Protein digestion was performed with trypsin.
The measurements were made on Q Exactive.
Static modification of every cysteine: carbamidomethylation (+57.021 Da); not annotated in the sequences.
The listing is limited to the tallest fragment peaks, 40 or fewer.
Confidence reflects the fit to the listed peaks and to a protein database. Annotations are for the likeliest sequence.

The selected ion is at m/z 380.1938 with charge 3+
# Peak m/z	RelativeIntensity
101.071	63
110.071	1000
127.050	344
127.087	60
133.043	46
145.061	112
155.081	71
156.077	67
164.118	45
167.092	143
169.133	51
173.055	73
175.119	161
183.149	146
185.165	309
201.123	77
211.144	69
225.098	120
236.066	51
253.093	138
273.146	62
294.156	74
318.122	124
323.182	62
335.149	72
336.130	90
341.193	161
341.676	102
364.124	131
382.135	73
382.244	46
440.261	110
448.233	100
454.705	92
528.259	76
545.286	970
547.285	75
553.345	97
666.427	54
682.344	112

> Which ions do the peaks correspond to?
- Imm-H, 110.071
- Imm-C(cam), 133.043
- y1, 175.119
- PL-CO internal, 183.149
- a2, 185.165
- PL internal, 211.144
- DH-CO internal, 225.098
- DH internal, 253.093
- y4++, 273.146
- y2-NH3, 318.122
- y2, 335.149
- y5++, 341.676
- EDH-H2O internal, 364.124
- EDH internal, 382.135
- y3, 448.233
- y7-H2O++, 454.705
- y4-NH3, 528.259
- y4, 545.286
- y5, 682.344

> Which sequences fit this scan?
LVEDHPLCR
P(correct): 99%

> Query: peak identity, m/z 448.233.
The ion observed at m/z 448.233 is y3. It represents the last 3 residues (LCR), charge 1+.

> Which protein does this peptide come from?
Coagulation factor XII (F12, Q80YC5), residues 191 to 199.

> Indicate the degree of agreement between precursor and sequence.
Theoretical m/z = 380.1940, thus error = -0.4 ppm.